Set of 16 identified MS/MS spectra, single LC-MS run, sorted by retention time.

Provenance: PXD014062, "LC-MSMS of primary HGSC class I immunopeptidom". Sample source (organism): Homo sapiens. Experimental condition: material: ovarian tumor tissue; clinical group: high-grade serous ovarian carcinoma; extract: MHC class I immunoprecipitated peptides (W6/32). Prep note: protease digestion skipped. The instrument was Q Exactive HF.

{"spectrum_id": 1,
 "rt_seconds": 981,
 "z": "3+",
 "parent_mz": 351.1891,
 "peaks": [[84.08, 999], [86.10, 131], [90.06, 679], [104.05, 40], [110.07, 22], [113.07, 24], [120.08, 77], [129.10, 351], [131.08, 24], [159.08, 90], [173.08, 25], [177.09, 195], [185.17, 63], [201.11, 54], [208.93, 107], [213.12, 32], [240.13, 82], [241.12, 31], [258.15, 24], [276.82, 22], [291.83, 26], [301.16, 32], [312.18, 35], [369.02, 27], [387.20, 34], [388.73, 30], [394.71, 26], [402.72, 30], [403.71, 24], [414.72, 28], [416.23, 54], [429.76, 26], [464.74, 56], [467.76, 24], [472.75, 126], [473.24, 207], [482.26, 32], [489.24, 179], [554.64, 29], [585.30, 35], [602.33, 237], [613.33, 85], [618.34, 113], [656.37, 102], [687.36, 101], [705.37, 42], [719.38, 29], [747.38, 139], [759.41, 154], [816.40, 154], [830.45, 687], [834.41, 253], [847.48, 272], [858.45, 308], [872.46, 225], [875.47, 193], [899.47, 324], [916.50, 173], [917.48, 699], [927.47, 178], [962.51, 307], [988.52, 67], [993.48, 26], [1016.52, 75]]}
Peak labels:
ion	m/z
y1 +A	90.06
y2 +S	177.09
b2 +KE	258.15
b6++	402.72
b7 +A	875.47
b8 +S	962.51
y2-H2O	159.08
b2-H2O	240.13
b2-NH3	241.12
b7-NH3	858.45
b8-H2O++	472.75
b8-NH3++	473.24
a7	847.48
imm K-NH3	84.08
imm F	120.08
Candidate peptides:
1. KEKDRFASA	0.98
Elemental formula: C45H74N14O15; Error: -0.3 ppm; Protein match: Protein PALS1 (PALS1, Q8N3R9); Protein's organism: Homo sapiens; Order not shown by the fragments: K1-E2, K3-F6

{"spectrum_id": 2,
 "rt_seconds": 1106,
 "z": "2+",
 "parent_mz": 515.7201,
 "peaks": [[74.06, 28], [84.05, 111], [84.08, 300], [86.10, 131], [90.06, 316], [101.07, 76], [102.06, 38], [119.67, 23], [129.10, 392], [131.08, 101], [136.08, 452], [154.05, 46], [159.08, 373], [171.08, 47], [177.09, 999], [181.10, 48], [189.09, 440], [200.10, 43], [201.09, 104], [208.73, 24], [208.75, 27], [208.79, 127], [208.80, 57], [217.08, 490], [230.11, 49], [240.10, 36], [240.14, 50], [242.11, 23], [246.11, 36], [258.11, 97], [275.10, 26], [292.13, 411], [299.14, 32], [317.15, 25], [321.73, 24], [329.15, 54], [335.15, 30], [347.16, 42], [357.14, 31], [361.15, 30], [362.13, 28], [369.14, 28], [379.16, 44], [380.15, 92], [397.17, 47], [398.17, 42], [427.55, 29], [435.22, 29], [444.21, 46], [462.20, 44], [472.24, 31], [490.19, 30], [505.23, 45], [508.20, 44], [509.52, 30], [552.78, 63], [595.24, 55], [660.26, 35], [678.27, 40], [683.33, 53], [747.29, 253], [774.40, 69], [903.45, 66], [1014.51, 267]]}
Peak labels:
ion	m/z
y1 +A	90.06
y2 +S	177.09
y4 +SA	335.15
b2 +SE	217.08
b3 +Y	380.15
b4 +Q	508.20
b5 +S	595.24
y2-H2O	159.08
y3-H2O	230.11
y4-H2O	317.15
y6-H2O	505.23
b3-H2O	362.13
b4-H2O	490.19
b6-H2O	678.27
a2	189.09
int(SAS)	246.11
int(YQ)	292.13
int(STSA)	347.16
int(YQS-H2O)	361.15
int(YQS)	379.16
imm T	74.06
imm E-H2O	84.05
imm Q	101.07
imm E	102.06
imm Y	136.08
Candidate peptides:
1. SEYQSTSASA	0.99
Elemental formula: C41H63N11O20; Error: +0.5 ppm; Protein match: E3 ubiquitin-protein ligase MARCHF7 (MARCHF7, Q9H992); Protein's organism: Homo sapiens; Order not shown by the fragments: S1-E2, S7-A8

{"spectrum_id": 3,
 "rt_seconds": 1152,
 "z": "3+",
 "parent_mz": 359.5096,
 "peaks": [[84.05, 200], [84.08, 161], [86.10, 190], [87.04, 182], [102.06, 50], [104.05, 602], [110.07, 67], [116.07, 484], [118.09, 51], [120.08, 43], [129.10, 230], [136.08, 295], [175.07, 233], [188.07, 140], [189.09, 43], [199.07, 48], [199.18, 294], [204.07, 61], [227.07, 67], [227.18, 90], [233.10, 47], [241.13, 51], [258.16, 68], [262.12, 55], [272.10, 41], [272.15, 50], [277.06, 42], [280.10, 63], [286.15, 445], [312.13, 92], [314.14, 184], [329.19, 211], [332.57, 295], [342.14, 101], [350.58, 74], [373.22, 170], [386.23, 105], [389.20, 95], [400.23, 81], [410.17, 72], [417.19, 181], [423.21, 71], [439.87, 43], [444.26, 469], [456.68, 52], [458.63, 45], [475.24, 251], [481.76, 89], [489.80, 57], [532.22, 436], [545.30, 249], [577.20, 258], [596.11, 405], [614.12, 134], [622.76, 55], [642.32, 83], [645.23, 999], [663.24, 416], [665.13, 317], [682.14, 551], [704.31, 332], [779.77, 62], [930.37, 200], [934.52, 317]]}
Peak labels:
ion	m/z
y1 +P	116.07
y3 +RT	373.22
y4 +A	444.26
y5 +T	545.30
b2 +RE	286.15
b3 +M	417.19
b4 +D	532.22
b6 +TA	704.31
y6-H2O	642.32
a2	258.16
a3	389.20
int(TAR)	329.19
imm E-H2O	84.05
imm E	102.06
imm M	104.05
Candidate peptides:
1. REMDTARTP	0.99
Elemental formula: C42H73N15O16S; Error: -1.0 ppm; Protein match: Cleavage and polyadenylation specificity factor subunit 6 (CPSF6, Q16630); Protein's organism: Homo sapiens; Order not shown by the fragments: R1-E2, R7-T8

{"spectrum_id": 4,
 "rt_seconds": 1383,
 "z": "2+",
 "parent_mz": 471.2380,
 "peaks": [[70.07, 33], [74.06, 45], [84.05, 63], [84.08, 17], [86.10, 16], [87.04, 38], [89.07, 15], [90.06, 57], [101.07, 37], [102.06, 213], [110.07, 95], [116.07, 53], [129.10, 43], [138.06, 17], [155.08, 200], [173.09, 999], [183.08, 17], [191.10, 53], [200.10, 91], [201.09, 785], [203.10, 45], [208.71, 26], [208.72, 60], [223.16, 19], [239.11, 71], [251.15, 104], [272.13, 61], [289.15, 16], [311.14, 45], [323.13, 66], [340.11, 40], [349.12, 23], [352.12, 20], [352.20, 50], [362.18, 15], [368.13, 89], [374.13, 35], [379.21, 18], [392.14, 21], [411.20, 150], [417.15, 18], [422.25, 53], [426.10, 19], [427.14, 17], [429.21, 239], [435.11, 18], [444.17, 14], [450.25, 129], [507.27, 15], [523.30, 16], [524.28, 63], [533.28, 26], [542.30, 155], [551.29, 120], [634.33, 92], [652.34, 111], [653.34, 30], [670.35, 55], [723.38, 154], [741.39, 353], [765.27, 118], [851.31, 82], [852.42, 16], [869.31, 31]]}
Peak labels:
ion	m/z
y1 +A	90.06
y2 +T	191.10
y4 +HT	429.21
y5 +L	542.30
y6 +Q	670.35
y7 +A	741.39
b2 +AE	201.09
b3 +A	272.13
b8	852.42
y4-H2O	411.20
y5-H2O	524.28
y6-H2O	652.34
y7-H2O	723.38
b2-H2O	183.08
a2	173.09
int(AQ)	200.10
int(TT)	203.10
int(LH-CO)	223.16
int(HT)	239.11
int(LH)	251.15
int(LHT)	352.20
int(QLH)	379.21
int(AQLH)	450.25
imm T	74.06
imm E-H2O	84.05
imm L/I	86.10
imm Q	101.07
imm E	102.06
imm H	110.07
Candidate peptides:
1. AEAQLHTTA	0.99
Elemental formula: C39H64N12O15; Error: +0.0 ppm; Protein match: E3 ubiquitin-protein ligase UBR1 (UBR1, Q8IWV7); Protein's organism: Homo sapiens; Order not shown by the fragments: A1-E2, H6-T7

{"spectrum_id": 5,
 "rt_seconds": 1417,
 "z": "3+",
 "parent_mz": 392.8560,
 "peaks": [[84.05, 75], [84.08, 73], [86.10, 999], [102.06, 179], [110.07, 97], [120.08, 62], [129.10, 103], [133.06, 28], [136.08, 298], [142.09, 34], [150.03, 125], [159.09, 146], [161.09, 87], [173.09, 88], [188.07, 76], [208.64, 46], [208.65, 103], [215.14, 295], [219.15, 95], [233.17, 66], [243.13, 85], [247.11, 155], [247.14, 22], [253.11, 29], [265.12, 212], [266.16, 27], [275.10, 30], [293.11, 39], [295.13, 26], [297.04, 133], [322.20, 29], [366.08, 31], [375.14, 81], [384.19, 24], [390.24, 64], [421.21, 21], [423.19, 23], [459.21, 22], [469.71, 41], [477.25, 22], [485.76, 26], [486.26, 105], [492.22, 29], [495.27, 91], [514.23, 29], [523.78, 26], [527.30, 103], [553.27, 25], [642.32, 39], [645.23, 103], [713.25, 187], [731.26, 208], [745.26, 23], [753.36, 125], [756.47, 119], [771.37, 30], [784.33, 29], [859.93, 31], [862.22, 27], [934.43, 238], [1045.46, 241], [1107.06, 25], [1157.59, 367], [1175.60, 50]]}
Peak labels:
ion	m/z
y2 +AA	161.09
y4 +KT	390.24
y5 +H	527.30
y6 +D	642.32
y7 +E	771.37
y8 +Y	934.43
b2 +LE	243.13
y7-H2O	753.36
y9-H2O	1045.46
a2	215.14
int(TA)	173.09
int(EY-CO)	265.12
int(HK)	266.16
int(EY-H2O)	275.10
int(EY)	293.11
imm E-H2O	84.05
imm K-NH3	84.08
imm L/I	86.10
imm E	102.06
imm H	110.07
imm Y	136.08
Candidate peptides:
1. LEYEDHKTAA	0.99
Elemental formula: C51H77N13O19; Error: +0.3 ppm; Protein match: Heterogeneous nuclear ribonucleoprotein Q (SYNCRIP, O60506); Protein's organism: Homo sapiens; Order not shown by the fragments: L1-E2, K7-T8

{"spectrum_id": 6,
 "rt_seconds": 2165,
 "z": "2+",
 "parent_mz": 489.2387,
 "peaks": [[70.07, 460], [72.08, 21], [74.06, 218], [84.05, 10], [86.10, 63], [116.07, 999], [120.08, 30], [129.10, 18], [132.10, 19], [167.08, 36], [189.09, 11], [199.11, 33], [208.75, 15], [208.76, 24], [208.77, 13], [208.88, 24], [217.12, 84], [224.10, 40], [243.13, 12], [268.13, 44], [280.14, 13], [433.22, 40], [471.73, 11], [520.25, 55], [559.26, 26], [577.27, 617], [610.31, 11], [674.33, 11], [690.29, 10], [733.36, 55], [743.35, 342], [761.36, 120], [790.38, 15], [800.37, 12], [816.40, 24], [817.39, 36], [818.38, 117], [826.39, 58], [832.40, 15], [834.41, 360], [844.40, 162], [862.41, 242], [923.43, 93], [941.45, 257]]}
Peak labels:
ion	m/z
y1 +P	116.07
y2 +T	217.12
b3 +REF	433.22
b4 +S	520.25
b5 +G	577.27
b6 +P	674.33
b7 +S	761.36
b8 +T	862.41
y2-H2O	199.11
b5-H2O	559.26
b5-H2O++	280.14
b7-H2O	743.35
b8-H2O	844.40
a7	733.36
a8	834.41
int(ST)	189.09
imm P	70.07
imm T	74.06
imm E-H2O	84.05
imm F	120.08
Candidate peptides:
1. REFSGPSTP	0.99
Elemental formula: C42H64N12O15; Error: +1.5 ppm; Protein match: Neuroblast differentiation-associated protein AHNAK (AHNAK, Q09666); Protein's organism: Homo sapiens; Order not shown by the fragments: R1-F3

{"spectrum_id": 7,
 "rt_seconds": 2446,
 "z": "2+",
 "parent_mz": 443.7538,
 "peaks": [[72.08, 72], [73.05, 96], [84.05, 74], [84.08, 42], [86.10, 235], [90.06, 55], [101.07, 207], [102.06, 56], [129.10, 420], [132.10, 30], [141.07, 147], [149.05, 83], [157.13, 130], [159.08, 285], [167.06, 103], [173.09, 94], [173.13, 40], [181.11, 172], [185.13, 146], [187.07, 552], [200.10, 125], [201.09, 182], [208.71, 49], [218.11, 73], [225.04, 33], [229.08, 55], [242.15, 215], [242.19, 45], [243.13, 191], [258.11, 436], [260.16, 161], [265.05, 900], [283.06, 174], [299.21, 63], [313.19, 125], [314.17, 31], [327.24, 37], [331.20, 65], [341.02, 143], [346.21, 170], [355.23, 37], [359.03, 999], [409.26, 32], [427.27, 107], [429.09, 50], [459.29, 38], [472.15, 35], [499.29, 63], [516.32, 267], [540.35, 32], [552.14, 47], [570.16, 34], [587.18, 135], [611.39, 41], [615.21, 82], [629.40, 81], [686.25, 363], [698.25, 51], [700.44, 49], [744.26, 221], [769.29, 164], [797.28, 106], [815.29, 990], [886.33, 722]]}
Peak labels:
ion	m/z
y1 +A	90.06
y2 +Q	218.11
y3 +K	346.21
y4 +L	459.29
y5 +G	516.32
y6 +L	629.40
y7 +A	700.44
b2 +GE	187.07
b3 +A	258.11
y2-H2O	200.10
y2-NH3	201.09
y5-NH3	499.29
a2	159.08
int(ALG)	242.15
int(GLK)	299.21
int(EAL)	314.17
int(ALGL)	355.23
int(GLKQ)	427.27
imm E-H2O	84.05
imm K-NH3	84.08
imm L/I	86.10
imm Q	101.07
imm E	102.06
Candidate peptides:
1. GEALGLKQA	0.99
Elemental formula: C38H67N11O13; Error: +1.2 ppm; Protein match: General transcription factor II-I (GTF2I, P78347); Protein's organism: Homo sapiens; Order not shown by the fragments: G1-E2

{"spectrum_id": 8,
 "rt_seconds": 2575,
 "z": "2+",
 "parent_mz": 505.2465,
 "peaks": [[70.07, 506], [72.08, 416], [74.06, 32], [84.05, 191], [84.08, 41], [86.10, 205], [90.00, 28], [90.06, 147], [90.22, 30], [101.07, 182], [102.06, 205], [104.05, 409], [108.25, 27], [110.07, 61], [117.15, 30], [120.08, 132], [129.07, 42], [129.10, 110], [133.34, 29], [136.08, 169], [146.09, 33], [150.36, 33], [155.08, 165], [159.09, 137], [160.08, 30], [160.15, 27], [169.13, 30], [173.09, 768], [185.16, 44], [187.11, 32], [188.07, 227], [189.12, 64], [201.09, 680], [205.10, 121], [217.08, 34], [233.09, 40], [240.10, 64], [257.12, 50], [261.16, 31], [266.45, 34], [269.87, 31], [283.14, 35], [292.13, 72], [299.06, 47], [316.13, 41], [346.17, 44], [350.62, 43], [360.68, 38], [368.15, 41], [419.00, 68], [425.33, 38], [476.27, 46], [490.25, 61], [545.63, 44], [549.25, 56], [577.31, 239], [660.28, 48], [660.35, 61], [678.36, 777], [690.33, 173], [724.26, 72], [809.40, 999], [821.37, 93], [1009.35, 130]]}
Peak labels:
ion	m/z
y1 +A	90.06
y2 +V	189.12
y4 +RM	476.27
y5 +T	577.31
y6 +T	678.36
y7 +M	809.40
b2 +AE	201.09
b6	690.33
b7 +M	821.37
y6-H2O	660.35
a2	173.09
int(MT)	233.09
int(MTTR)	490.25
imm V	72.08
imm T	74.06
imm E-H2O	84.05
imm E	102.06
imm M	104.05
Candidate peptides:
1. AEMTTRMVA	0.99
Elemental formula: C40H72N12O14S2; Error: +5.2 ppm; Protein match: Proteasome subunit beta type-10 (PSMB10, P40306); Protein's organism: Homo sapiens; Order not shown by the fragments: A1-E2

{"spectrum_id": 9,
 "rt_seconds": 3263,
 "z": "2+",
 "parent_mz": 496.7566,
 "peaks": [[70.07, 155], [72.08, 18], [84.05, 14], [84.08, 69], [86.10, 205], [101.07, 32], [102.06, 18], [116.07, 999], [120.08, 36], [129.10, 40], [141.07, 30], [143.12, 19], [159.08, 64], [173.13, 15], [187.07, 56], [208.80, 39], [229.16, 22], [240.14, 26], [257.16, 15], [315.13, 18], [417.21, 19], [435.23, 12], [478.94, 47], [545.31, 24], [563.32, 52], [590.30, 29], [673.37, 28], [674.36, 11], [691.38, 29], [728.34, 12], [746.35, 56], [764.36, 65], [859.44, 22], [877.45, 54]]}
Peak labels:
ion	m/z
y1 +P	116.07
y2 +L	229.16
b2 +GE	187.07
b3 +Q	315.13
b5 +KF	590.30
b7 +SS	764.36
b8 +L	877.45
b7-H2O	746.35
b8-H2O	859.44
a2	159.08
int(QK)	257.16
int(FSSL)	435.23
imm P	70.07
imm E-H2O	84.05
imm K-NH3	84.08
imm L/I	86.10
imm Q	101.07
imm E	102.06
imm F	120.08
Candidate peptides:
1. GEQKFSSLP	0.99
Elemental formula: C44H69N11O15; Error: +1.2 ppm; Protein match: Nicotinamide N-methyltransferase (NNMT, P40261); Protein's organism: Homo sapiens; Order not shown by the fragments: G1-E2, K4-F5

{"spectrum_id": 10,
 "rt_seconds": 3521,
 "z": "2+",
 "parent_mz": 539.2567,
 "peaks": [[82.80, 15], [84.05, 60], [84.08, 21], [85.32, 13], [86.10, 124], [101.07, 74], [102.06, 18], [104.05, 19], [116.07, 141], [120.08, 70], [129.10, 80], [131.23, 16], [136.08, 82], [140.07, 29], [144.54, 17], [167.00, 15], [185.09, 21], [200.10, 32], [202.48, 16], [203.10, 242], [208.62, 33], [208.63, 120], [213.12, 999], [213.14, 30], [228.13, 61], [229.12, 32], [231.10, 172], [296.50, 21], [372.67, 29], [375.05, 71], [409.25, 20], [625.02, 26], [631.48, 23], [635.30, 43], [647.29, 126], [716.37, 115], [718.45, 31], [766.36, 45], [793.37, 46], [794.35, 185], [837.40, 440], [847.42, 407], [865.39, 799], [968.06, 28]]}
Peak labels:
ion	m/z
y1 +P	116.07
y2 +P	213.12
y6	716.37
y7 +M	847.42
b2 +TE	231.10
b5 +MER	647.29
b6 +F	794.35
b7 +A	865.39
a2	203.10
a6	766.36
a7	837.40
imm E-H2O	84.05
imm E	102.06
imm M	104.05
imm F	120.08
Candidate peptides:
1. TEMERFAPP	0.99
Elemental formula: C47H72N12O15S; Error: +2.6 ppm; Protein match: NBAS subunit of NRZ tethering complex (NBAS, A2RRP1); Protein's organism: Homo sapiens; Order not shown by the fragments: T1-E2, E4-R5

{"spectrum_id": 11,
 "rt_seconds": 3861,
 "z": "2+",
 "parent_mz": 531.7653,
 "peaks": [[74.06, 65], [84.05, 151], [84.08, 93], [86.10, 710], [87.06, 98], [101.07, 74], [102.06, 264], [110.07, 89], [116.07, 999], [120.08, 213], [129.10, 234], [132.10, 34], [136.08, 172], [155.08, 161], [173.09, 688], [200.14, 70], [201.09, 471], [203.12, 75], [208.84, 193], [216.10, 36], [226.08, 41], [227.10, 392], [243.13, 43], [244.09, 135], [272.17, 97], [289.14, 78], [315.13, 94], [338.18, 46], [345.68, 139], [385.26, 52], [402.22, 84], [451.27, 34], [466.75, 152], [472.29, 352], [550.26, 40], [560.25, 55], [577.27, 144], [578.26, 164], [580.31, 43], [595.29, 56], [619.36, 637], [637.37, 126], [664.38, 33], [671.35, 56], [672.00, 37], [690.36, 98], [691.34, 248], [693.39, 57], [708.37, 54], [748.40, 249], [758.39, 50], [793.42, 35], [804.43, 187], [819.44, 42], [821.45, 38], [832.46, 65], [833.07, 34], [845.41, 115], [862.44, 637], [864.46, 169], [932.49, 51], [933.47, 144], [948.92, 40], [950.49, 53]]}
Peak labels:
ion	m/z
y1 +P	116.07
y2 +R	272.17
y3 +L	385.26
y4 +S	472.29
y5 +F	619.36
y6 +E	748.40
y7 +N	862.44
b2 +AE	201.09
b3 +N	315.13
y7-NH3	845.41
a2	173.09
int(EN-CO)	216.10
int(EN-H2O)	226.08
int(EN)	244.09
imm E-H2O	84.05
imm L/I	86.10
imm N	87.06
imm E	102.06
imm F	120.08
Candidate peptides:
1. AENEFSLRP	0.99
Elemental formula: C46H71N13O16; Error: +1.8 ppm; Protein match: Transcription factor ETV6 (ETV6, P41212); Protein's organism: Homo sapiens; Order not shown by the fragments: A1-E2

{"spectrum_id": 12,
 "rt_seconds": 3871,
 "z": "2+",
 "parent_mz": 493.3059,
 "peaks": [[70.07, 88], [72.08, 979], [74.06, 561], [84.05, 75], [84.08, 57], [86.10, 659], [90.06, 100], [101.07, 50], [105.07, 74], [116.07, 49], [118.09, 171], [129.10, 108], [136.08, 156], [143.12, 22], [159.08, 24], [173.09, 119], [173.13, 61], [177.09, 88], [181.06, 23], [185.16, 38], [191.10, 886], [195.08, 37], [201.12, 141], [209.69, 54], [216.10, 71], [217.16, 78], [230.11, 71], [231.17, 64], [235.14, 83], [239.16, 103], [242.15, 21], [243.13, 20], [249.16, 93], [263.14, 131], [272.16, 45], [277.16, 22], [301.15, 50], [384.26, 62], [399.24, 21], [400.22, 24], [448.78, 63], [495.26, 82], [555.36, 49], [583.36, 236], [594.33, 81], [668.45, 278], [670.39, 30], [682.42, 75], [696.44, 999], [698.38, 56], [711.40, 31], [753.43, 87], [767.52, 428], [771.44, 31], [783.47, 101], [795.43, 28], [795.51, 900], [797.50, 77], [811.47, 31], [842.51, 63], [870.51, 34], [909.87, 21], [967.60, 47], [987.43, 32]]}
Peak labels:
ion	m/z
y1 +A	90.06
y2 +T	191.10
b2 +LE	243.13
b3 +R	399.24
b5 +AL	583.36
b6 +L	696.44
b7 +V	795.51
b8++ +T	448.78
y2-H2O	173.09
y3-H2O	272.16
a5	555.36
a6	668.45
a7	767.52
int(VT-CO)	173.13
int(VT)	201.12
imm V	72.08
imm T	74.06
imm E-H2O	84.05
imm L/I	86.10
Candidate peptides:
1. LERALLVTA	0.99
Elemental formula: C44H80N12O13; Error: +0.5 ppm; Protein match: Adenylyl cyclase-associated protein 1 (CAP1, Q01518); Protein's organism: Homo sapiens; Order not shown by the fragments: L1-E2, A4-L5

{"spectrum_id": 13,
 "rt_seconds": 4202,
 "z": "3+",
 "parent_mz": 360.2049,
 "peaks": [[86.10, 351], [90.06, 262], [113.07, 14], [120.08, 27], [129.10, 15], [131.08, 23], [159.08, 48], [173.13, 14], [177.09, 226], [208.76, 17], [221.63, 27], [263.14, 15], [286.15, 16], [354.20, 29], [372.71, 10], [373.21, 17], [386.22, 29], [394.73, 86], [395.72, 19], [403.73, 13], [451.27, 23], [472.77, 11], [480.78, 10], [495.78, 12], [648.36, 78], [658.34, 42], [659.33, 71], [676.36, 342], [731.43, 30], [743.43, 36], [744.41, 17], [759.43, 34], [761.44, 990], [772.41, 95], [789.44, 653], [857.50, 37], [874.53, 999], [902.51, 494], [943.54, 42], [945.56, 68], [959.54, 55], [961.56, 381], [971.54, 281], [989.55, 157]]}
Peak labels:
ion	m/z
y1 +A	90.06
y2 +S	177.09
b2 +RE	286.15
b3++ +R	221.63
b5 +FS	676.36
b6 +L	789.44
b7 +L	902.51
b8 +S	989.55
y2-H2O	159.08
b5-H2O	658.34
b5-NH3	659.33
b6-NH3	772.41
b6-H2O++	386.22
b8-H2O	971.54
a5	648.36
a6	761.44
a7	874.53
a8	961.56
precursor-H2O+++	354.20
imm L/I	86.10
imm F	120.08
Candidate peptides:
1. RERFSLLSA	0.99
Elemental formula: C47H79N15O14; Error: -0.2 ppm; Protein match: Scavenger receptor class A member 3 (SCARA3, Q6AZY7); Protein's organism: Homo sapiens; Order not shown by the fragments: R1-E2, F4-S5

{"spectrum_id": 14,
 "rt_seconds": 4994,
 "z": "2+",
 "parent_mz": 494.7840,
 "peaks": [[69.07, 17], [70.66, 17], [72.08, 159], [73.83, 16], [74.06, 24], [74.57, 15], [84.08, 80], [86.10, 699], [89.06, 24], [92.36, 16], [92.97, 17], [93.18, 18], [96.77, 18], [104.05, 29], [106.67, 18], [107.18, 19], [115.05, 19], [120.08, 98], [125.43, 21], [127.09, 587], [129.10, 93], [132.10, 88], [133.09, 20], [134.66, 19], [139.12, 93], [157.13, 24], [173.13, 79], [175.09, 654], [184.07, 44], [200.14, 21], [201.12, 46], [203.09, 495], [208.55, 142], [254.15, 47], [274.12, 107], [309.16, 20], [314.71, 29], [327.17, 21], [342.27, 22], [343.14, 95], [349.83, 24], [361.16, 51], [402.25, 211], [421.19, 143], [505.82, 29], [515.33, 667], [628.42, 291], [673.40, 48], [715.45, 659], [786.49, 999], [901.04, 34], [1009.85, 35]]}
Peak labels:
ion	m/z
y1 +L	132.10
y3 +NR	402.25
y4 +I	515.33
y5 +I	628.42
y5++	314.71
y6 +S	715.45
y7 +A	786.49
b2 +AM	203.09
b3 +A	274.12
b4 +S	361.16
b4-H2O	343.14
a2	175.09
int(SI-CO)	173.13
int(SI)	201.12
imm L/I	86.10
imm M	104.05
Candidate peptides:
1. AMASIINRL	0.99
Elemental formula: C42H77N13O12S; Error: -0.1 ppm; Protein match: Dedicator of cytokinesis protein 7 (DOCK7, Q96N67); Protein's organism: Homo sapiens; Order not shown by the fragments: A1-M2, N7-R8

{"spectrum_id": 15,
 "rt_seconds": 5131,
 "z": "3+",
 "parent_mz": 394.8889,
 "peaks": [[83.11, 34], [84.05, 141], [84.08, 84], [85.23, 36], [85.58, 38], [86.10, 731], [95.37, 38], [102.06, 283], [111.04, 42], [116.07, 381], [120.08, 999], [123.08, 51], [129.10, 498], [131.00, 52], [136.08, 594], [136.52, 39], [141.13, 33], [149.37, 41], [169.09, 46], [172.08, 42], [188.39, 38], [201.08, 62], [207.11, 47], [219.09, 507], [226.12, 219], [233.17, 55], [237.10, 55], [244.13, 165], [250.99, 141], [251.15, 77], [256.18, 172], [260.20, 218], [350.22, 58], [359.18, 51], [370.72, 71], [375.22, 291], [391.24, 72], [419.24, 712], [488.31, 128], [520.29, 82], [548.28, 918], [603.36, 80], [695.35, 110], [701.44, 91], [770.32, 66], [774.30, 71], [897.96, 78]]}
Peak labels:
ion	m/z
y2 +KL	260.20
y3 +D	375.22
y4 +L	488.31
b2 +RV	256.18
b3 +Y	419.24
b4 +E	548.28
b5 +F	695.35
a3	391.24
a4	520.29
int(DK)	244.13
imm E-H2O	84.05
imm K-NH3	84.08
imm L/I	86.10
imm E	102.06
imm F	120.08
imm Y	136.08
Candidate peptides:
1. RVYEFLDKL	0.99
Elemental formula: C56H87N13O15; Error: +0.3 ppm; Protein match: 26S proteasome non-ATPase regulatory subunit 3 (PSMD3, O43242); Protein's organism: Homo sapiens; Order not shown by the fragments: R1-V2, K8-L9

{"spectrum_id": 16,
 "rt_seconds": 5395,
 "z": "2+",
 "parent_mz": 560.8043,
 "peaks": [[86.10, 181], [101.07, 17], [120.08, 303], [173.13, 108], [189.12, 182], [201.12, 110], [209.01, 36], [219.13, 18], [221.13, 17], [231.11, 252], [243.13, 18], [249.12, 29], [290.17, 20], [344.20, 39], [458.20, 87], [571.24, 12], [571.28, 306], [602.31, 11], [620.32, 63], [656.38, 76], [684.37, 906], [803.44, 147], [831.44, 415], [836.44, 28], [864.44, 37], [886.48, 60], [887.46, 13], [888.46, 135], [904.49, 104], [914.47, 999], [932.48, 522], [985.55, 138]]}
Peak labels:
ion	m/z
y2 +VA	189.12
y3 +T	290.17
b4	458.20
b5 +L	571.28
b6 +L	684.37
b7 +F	831.44
b8 +T	932.48
b8-H2O	914.47
a6	656.38
a7	803.44
a8	904.49
int(TV-CO)	173.13
int(TV)	201.12
int(FT-CO)	221.13
int(FT-H2O)	231.11
int(FT)	249.12
imm L/I	86.10
imm F	120.08
Candidate peptides:
1. REGDLLFTVA	0.99
Elemental formula: C50H81N13O16; Error: +1.4 ppm; Protein match: Eukaryotic translation initiation factor 3 subunit I (EIF3I, Q13347); Protein's organism: Homo sapiens; Order not shown by the fragments: R1-D4, V9-A10